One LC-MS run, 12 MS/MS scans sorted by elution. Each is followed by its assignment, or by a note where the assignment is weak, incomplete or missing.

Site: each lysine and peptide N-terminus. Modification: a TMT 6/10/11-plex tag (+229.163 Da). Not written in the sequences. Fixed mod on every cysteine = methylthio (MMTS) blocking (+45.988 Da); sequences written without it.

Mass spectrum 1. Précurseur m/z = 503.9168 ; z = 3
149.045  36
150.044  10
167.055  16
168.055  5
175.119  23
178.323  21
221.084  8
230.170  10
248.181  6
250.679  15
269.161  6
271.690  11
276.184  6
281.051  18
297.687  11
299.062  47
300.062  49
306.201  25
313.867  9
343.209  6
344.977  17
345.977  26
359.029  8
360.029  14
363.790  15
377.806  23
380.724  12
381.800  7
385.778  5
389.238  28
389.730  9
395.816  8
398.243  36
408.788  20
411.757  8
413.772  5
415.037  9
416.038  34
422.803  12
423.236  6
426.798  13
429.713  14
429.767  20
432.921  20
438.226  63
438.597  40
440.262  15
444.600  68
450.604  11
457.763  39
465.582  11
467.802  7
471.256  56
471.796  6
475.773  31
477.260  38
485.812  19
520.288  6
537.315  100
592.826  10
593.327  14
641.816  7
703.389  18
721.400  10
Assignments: y5 (537.315) | b5-H3PO4++ (438.226) | prec-H3PO4+++ (471.256) | b3-H3PO4++ (306.201) | y1 (175.119) | y7-H3PO4 (703.389) | y4 (440.262) | b2++ (271.690) | intact tag (230.170) | y5++ (269.161) | y5-NH3 (520.288) | y3 (343.209) | y4-NH3 (423.236)
Top hit: RRS[Phospho]PS[Phospho]PPPAR, probability 0.75

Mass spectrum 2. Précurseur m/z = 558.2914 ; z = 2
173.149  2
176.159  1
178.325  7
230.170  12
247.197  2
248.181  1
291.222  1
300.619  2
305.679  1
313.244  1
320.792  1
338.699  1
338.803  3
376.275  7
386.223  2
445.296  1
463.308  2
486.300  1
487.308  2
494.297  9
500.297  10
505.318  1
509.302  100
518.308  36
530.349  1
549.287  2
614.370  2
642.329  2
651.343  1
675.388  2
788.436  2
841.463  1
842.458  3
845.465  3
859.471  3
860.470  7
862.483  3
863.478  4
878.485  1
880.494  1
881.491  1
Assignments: no assignments
Top hit: no confident match

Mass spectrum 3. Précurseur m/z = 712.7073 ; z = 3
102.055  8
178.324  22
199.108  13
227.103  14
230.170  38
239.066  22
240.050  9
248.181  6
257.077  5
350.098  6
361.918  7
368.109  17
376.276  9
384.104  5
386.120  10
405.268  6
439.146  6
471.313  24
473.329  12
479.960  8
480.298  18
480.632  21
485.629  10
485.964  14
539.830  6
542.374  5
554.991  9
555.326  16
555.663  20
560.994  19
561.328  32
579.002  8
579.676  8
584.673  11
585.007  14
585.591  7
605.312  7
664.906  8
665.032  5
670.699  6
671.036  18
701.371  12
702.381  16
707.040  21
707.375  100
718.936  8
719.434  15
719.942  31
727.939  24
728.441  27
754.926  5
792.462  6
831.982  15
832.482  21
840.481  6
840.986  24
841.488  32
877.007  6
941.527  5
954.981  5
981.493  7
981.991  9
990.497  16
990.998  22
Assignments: no assignments
Top hit: unassigned

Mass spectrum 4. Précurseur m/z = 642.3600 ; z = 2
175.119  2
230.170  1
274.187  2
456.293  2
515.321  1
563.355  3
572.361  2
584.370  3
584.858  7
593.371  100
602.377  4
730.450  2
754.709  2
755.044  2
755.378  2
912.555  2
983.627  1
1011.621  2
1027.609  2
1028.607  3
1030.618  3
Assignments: no assignments
Top hit: unidentified

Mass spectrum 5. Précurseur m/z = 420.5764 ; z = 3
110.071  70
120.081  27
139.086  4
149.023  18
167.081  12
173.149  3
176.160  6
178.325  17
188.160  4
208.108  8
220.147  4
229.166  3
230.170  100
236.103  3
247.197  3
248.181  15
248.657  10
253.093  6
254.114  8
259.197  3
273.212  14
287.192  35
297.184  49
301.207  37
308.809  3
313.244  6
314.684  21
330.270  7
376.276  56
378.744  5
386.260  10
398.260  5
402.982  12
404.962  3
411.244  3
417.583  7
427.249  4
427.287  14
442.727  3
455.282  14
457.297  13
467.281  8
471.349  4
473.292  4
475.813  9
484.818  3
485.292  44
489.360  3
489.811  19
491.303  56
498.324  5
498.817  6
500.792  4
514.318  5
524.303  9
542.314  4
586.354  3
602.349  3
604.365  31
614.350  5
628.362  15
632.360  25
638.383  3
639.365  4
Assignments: intact tag (230.170) | Imm-H (110.071) | y1 (376.276) | y2 (491.303) | b3 (485.292) | b1 (301.207) | a4 (604.365) | Imm-F (120.081) | b4 (632.360) | y3++ (314.684) | y3 (628.362) | a1 (273.212) | a3 (457.297) | b3-H2O (467.281) | HD internal (253.093) | b4-H2O (614.350) | b2 (398.260) | y2-H2O (473.292) | b6++ (442.727)
Top hit: APSFHDK, probability 0.90

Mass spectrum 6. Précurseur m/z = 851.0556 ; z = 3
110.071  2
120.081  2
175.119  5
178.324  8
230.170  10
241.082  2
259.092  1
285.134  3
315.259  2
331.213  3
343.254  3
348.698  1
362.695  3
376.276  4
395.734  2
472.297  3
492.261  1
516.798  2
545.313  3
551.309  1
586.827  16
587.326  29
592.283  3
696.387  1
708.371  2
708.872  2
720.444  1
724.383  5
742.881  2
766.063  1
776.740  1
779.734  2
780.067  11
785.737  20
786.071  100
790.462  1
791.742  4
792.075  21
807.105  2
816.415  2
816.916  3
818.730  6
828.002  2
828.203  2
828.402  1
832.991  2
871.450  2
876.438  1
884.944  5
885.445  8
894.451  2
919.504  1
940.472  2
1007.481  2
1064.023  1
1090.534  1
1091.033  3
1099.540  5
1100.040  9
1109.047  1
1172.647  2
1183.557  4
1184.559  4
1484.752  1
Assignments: no assignments
Top hit: no reliable match

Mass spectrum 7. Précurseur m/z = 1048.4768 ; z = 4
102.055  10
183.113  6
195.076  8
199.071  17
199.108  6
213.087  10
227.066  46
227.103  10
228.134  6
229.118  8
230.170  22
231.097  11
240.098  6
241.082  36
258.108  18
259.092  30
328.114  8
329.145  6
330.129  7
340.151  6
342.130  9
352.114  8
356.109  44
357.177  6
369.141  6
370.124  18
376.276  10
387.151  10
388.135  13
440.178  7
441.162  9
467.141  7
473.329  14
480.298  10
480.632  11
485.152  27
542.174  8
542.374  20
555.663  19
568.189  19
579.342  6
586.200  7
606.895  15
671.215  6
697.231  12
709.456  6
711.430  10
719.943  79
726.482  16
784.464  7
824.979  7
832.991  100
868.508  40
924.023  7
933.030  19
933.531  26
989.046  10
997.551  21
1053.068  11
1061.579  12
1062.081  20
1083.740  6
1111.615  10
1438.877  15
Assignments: no assignments
Top hit: no peptide assigned

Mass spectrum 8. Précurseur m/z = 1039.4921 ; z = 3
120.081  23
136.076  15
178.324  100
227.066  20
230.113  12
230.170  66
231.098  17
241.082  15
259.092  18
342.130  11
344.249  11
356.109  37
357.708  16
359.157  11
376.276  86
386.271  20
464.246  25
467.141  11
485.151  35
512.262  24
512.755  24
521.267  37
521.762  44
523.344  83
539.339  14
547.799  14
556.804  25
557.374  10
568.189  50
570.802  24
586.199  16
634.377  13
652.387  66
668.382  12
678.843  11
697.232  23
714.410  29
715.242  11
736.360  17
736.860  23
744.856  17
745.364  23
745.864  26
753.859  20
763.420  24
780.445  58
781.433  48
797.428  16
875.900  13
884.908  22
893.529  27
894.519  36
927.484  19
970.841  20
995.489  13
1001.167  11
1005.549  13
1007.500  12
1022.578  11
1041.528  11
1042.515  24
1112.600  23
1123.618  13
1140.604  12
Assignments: no assignments
Top hit: not identified

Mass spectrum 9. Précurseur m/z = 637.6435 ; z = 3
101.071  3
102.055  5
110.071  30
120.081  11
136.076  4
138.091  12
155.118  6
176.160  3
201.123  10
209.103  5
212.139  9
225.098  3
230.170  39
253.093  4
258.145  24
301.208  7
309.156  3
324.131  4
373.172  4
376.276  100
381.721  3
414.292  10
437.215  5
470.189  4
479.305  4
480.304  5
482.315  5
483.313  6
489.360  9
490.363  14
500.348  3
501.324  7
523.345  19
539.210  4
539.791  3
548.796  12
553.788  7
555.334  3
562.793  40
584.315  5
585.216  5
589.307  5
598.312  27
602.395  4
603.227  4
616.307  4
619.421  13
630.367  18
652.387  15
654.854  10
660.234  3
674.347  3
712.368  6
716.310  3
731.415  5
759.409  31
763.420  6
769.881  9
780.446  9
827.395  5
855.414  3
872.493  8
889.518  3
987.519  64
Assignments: no assignments
Top hit: unknown

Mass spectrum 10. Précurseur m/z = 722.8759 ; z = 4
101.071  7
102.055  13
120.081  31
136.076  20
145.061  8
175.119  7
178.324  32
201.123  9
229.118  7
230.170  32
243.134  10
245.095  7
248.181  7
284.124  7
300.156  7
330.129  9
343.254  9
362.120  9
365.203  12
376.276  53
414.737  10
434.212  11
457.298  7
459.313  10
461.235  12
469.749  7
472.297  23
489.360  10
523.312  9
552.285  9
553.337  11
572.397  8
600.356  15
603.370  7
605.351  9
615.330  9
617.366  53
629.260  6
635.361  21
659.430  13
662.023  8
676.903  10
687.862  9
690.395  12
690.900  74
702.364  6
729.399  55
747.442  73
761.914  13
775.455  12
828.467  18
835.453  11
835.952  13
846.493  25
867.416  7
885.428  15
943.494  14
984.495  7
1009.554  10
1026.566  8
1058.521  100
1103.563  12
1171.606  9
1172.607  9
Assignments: y1 (376.276) | intact tag (230.170) | Imm-F (120.081) | b6 (846.493) | Imm-Y (136.076) | Imm-E (102.055) | b5 (775.455) | y2-CH4SO (459.313) | b7 (1009.554) | y10++ (687.862) | b3 (605.351) | y2 (523.312) | y3-CH4SO (572.397) | Imm-Q (101.071) | PEG internal (284.124)
Top hit: DFLLGAYQTEFPEGPTEQLM[Oxidation]K, probability 0.90

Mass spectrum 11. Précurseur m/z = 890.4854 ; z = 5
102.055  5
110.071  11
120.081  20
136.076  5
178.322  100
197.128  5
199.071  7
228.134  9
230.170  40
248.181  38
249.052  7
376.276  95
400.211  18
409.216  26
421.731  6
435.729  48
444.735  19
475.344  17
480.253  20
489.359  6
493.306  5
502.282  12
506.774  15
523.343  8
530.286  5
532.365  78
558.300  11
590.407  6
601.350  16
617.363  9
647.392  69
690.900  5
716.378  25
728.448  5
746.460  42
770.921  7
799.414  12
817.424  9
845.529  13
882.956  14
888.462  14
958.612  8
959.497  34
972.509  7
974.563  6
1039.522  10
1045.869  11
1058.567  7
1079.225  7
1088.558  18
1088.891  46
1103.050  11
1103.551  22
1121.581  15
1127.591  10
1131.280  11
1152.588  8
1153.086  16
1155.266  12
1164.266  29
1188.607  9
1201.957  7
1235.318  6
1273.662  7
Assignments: no assignments
Top hit: unknown

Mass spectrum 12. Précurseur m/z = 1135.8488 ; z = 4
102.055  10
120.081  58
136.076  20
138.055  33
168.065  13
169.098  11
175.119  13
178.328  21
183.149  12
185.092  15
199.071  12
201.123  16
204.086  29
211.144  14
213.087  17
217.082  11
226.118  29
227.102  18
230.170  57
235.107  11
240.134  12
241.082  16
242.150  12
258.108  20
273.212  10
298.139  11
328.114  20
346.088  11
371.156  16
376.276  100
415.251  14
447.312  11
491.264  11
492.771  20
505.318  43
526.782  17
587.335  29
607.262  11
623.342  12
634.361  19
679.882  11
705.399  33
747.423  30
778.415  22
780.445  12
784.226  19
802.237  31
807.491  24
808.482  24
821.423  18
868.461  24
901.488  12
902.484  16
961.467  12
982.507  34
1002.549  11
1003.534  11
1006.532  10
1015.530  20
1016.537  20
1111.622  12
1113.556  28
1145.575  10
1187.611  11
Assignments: no assignments
Top hit: none found

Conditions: The origin of the sample is Mus musculus. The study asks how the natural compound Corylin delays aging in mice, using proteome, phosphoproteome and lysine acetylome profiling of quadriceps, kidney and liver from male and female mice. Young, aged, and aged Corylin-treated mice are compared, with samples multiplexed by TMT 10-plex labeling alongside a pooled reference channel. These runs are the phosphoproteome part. Sample conditions: strain: C57BL/6J; material: quadriceps muscle; extract: TiO2 phosphopeptide enrichment (acetyl-lysine flow-through); sex: male; mixed groups: young, aged, aged + Corylin, pooled reference. The protein sample was treated with trypsin for digestion. The instrument used was Orbitrap Fusion Lumos.